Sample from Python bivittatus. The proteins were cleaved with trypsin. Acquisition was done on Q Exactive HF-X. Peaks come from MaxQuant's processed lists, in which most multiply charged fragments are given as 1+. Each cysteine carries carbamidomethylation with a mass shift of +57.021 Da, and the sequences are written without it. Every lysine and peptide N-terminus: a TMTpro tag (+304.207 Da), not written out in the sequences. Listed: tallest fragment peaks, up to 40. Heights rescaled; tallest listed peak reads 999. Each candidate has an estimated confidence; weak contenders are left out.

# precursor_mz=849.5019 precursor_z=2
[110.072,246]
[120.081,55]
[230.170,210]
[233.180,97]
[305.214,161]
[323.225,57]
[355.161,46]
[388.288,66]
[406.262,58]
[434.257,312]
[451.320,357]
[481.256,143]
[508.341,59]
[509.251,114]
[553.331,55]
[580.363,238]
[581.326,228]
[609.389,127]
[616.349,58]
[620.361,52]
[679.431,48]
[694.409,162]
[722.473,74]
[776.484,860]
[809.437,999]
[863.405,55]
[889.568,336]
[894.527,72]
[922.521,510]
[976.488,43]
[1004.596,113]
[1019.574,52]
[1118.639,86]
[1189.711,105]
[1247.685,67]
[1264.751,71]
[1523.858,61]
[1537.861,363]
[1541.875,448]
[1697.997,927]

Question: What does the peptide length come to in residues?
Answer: The peptide has 9 residues.

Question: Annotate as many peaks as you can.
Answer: 451.32 (y(1) +K), 580.36 (y(2) +E), 679.43 (y(3) +V), 776.48 (y(4) +P), 889.57 (y(5) +L), 1004.60 (y(6) +D), 1264.75 (y(8) +FL), 434.26 (b(1) +E), 581.33 (b(2) +F), 694.41 (b(3) +L), 809.44 (b(4) +D), 922.52 (b(5) +L), 1019.57 (b(6) +P), 1118.64 (b(7) +V), 1247.69 (b(8) +E), 406.26 (a(1)), 553.33 (a(2)), 894.53 (a(5)), 1698.00 (p), 120.08 (imm(F)), 305.21 (cleaved tag)

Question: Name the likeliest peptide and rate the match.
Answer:
- EFLDLPVEK, probability 0.99

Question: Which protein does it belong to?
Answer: Transmembrane protein 126A (TMEM126A, A0A9F2QYL2), residues 5 to 13.

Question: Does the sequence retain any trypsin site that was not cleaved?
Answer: None present.

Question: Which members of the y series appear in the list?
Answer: y1, y2, y3, y4, y5, y6 and y8.